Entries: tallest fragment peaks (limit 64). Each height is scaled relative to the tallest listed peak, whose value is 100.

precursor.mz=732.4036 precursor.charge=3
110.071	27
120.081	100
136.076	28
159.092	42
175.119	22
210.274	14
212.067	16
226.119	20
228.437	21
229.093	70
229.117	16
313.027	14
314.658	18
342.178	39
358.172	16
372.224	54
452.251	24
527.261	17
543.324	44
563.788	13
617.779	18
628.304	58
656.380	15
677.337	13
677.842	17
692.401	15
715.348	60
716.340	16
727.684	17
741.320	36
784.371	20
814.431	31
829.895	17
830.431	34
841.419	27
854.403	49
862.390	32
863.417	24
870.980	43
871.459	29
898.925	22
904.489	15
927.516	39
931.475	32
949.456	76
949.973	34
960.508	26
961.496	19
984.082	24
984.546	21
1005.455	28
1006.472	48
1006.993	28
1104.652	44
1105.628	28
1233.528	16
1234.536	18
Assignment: NNILLEDAHAPTLHLPAVTR
Conf.: 90%
Elemental formula: C97H159N29O29; Mass error: +1.4 ppm; Intensity explained: 23%; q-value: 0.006; Source protein: Sialic acid binding Ig like lectin 1 (Siglec1, A0ABK0M248); Position in protein: 364-383; Neutral mass: 2194.189 Da; Order not shown by the fragments: E6-D7, A8-A10, P11-L15, P16-T19
Explained peaks: imm. H 110.071, y1 175.119, b2-NH3 212.067, b2 229.093, b3 342.178, y5 543.324, y13++ 692.401, y15++ 814.431, y16++ 870.980, y17++ 927.516, y10 1104.652

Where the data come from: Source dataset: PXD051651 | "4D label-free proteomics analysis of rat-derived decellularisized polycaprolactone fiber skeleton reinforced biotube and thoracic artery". The material is from Rattus norvegicus. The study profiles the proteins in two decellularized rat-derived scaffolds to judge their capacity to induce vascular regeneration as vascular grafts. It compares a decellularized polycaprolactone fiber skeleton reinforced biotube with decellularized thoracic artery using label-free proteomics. Experimental condition: material: decellularized polycaprolactone fiber reinforced biotube. The enzyme used for digestion was trypsin. Mass spectrometer: Orbitrap Fusion. Fragmentation method: HCD.